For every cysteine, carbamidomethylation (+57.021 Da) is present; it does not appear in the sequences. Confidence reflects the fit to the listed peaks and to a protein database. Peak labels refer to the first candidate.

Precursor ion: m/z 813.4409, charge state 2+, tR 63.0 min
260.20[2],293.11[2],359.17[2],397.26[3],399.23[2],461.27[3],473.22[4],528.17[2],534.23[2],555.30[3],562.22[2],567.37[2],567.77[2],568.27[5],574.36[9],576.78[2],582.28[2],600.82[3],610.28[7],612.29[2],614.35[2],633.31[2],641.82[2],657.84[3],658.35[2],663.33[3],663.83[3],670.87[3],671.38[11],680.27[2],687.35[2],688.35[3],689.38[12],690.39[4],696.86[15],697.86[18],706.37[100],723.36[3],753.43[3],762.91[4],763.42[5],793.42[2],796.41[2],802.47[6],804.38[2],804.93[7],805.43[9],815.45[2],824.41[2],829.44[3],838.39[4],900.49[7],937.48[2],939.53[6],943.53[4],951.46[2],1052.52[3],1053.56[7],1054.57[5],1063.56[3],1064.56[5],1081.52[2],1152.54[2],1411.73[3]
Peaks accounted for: none
Rank 1: none found
Observed mass: 1624.867 Da

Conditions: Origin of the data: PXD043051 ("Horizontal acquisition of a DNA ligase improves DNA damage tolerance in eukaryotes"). Sample species: Adineta vaga. Recorded for this sample: material: whole animal soluble protein extract. The peptides result from digestion with trypsin. Tandem mass spectra were obtained on timsTOF Pro.